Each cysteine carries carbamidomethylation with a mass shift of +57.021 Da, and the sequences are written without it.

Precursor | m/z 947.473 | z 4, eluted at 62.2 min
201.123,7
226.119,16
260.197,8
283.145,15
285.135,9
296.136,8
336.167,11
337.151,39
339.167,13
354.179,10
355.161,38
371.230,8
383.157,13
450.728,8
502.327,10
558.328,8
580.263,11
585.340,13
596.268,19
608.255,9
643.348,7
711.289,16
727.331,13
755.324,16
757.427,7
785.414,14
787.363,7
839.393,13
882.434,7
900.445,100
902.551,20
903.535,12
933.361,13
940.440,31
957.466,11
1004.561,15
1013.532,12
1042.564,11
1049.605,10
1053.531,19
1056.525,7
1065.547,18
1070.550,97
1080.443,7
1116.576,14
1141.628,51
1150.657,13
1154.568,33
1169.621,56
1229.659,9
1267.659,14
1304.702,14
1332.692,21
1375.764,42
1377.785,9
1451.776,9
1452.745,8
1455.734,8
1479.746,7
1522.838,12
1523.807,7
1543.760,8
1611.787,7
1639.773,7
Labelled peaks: 260.20 = y2+ +IK; 502.33 = y4+ +LE; 1049.61 = y10+; 1150.66 = y11+ +T; 1375.76 = y13+ +PQ; 1522.84 = y14+ +F; 201.12 = b2+ +IS; 585.34 = b5+ +RVE; 785.41 = b7+ +AE; 900.45 = b8+ +D; 450.73 = b8++; 1013.53 = b9+ +L; 1070.55 = b10+ +G; 1169.62 = b11+ +V; 1332.69 = b12+ +Y; 371.23 = y3-H2O+; 882.43 = b8-H2O+; 1053.53 = b10-NH3+; 757.43 = a7+; 1042.56 = a10+; 1141.63 = a11+; 226.12 = int(PQ); 285.14 = int(HF); 296.14 = int(GTH)
Interpretation: ISRVEAEDLGVYYCWQGTHFPQTFGGGTKLEIK - 90%
Explained intensity: 51%; Cleavages seen: 14 of 32

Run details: Peptides were generated by digestion with trypsin. Note that the data were acquired on Q Exactive with HCD fragmentation.